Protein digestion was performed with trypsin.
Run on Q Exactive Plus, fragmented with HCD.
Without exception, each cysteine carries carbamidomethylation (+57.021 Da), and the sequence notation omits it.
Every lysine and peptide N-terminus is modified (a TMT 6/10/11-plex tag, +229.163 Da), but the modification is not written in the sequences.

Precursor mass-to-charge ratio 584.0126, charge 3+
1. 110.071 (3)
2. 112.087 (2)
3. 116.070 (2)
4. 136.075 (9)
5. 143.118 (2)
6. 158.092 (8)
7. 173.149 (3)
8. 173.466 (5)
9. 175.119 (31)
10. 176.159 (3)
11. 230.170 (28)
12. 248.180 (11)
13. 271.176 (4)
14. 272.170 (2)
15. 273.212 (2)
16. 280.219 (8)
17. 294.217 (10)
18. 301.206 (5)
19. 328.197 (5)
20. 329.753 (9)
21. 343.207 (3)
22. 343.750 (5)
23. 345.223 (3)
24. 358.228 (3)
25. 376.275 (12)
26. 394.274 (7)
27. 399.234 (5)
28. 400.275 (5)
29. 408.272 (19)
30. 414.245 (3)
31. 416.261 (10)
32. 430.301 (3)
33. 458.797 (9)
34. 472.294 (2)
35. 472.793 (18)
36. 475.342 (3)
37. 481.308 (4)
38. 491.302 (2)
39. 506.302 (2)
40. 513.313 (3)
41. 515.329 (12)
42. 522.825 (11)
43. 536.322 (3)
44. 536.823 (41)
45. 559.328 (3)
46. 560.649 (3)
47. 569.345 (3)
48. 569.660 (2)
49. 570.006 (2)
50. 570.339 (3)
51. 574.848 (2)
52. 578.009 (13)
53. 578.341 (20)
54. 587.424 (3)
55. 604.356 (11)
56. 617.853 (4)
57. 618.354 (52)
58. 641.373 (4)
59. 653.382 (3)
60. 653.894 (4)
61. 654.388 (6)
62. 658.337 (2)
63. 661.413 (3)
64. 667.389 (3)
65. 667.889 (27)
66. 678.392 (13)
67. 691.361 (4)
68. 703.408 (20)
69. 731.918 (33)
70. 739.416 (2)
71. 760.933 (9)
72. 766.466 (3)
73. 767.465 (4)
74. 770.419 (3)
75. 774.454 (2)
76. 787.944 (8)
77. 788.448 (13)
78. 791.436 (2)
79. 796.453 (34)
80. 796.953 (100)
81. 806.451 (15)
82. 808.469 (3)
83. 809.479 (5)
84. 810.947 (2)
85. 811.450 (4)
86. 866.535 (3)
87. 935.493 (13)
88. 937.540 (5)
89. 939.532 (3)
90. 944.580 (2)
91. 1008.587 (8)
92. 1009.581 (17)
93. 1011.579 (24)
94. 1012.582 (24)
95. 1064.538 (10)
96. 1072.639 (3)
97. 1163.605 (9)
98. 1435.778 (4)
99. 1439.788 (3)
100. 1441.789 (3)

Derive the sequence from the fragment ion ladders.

The precursor at m/z 584.0126 with charge 3+ has a neutral mass of 1749.016 Da.

Reading the y ions from the C-terminus, with water plus a proton (19.018) as the start:
y1 175.119: +156.101 = R
y3 345.223: +170.104 = maybe A + V, or G + L/I; order not shown
y4 416.261: +71.038 = A
y5 515.329: +99.068 = V
y6 678.392: +163.063 = Y
y7 806.451: +128.059 = Q
y8 935.493: +129.042 = E
y9 1064.538: +129.045 = E
y10 1163.605: +99.067 = V
The gap from the last y ion to the whole peptide (MH+) is 586.42, which corresponds to K(+229.16) with the terminal +229.16

b ions read from the N-terminal end; the starting point is a proton (1.007):
b1 587.424: +586.417 = K(+229.16) with the terminal +229.16
b? 944.580: +357.156 = residues not identified by this step
b? 1072.639: +128.059 = Q

These steps get as far as KVEEQYVA[gap 170.104]R, leaving the gaps open.

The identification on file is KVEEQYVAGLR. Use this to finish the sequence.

- GL: calculated 170.106, observed 170.104
Its calculated mass is 1749.019 Da, and the precursor gives 1749.016.

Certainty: 0.99
Explained peaks: {"112.087": "immonium R-NH3", "136.075": "immonium Y", "158.092": "y1-NH3", "175.119": "y1", "230.170": "whole tag", "271.176": "y2-NH3", "294.217": "b1^2+", "328.197": "y3-NH3", "343.750": "b2^2+", "345.223": "y3", "399.234": "y4-NH3", "408.272": "b3^2+", "416.261": "y4", "472.793": "b4^2+", "515.329": "y5", "536.823": "b5^2+", "578.009": "precursor-H2O^3+", "578.341": "precursor-NH3^3+", "587.424": "b1", "618.354": "b6^2+", "667.889": "b7^2+", "678.392": "y6", "703.408": "b8^2+", "731.918": "b9^2+", "806.451": "y7", "935.493": "y8", "944.580": "b4", "1064.538": "y9", "1072.639": "b5", "1163.605": "y10"}